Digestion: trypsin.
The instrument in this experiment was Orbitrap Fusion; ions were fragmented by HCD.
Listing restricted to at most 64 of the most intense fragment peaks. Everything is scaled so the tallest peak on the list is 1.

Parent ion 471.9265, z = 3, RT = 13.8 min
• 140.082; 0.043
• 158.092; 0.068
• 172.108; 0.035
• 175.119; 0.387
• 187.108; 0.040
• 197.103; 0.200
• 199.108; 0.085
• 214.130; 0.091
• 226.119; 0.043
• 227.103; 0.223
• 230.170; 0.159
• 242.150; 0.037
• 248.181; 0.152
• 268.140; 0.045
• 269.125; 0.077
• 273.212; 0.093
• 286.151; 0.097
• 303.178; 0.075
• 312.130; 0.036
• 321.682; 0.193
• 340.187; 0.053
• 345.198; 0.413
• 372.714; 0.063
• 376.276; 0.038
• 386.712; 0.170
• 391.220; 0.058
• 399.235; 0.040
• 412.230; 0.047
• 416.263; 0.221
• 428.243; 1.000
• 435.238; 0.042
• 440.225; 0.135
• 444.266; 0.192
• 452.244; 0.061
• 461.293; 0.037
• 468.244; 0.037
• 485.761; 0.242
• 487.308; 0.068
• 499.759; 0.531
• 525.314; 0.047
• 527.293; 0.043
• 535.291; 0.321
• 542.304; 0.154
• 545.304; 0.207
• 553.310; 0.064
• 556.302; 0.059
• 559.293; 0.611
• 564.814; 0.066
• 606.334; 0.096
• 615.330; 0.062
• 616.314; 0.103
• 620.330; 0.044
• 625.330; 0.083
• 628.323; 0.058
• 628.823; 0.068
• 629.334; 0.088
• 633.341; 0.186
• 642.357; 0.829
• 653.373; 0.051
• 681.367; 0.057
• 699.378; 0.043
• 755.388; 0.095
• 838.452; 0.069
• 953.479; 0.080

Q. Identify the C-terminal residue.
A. R, arginine.

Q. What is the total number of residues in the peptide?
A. Peptide length = 10 residues.

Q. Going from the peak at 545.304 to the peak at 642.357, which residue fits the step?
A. A gap of 97.053 fits proline (P), residue mass 97.053.

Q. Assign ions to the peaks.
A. {"175.119": "y1 +R", "303.178": "y2 +Q", "416.263": "y3 +I", "545.304": "y4 +E", "642.357": "y5 +P", "321.682": "y5(2+)", "428.243": "y7(2+) +GR", "485.761": "y8(2+) +D", "535.291": "y9(2+) +V", "345.198": "b1 +[+229.1629]-D", "444.266": "b2 +V", "559.293": "b3 +D", "616.314": "b4 +G", "386.712": "b5(2+) +R", "435.238": "b6(2+) +P", "499.759": "b7(2+) +E", "556.302": "b8(2+) +I", "620.330": "b9(2+) +Q", "158.092": "y1-NH3", "286.151": "y2-NH3", "399.235": "y3-NH3", "527.293": "y4-H2O", "625.330": "y5-NH3", "391.220": "y6-NH3(2+)", "838.452": "y7-NH3", "953.479": "y8-NH3", "755.388": "b5-NH3", "199.108": "int. PE-CO", "214.130": "int. GR", "227.103": "int. PE", "242.150": "int. IQ", "340.187": "int. PEI", "440.225": "int. GRPE", "468.244": "int. PEIQ", "230.170": "intact tag"}

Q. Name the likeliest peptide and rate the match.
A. [+229.1629]-DVDGRPEIQR, secure, 99%

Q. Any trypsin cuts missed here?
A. No missed sites.

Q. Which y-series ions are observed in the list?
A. y1, y2, y3, y4, y5, y7, y8 and y9.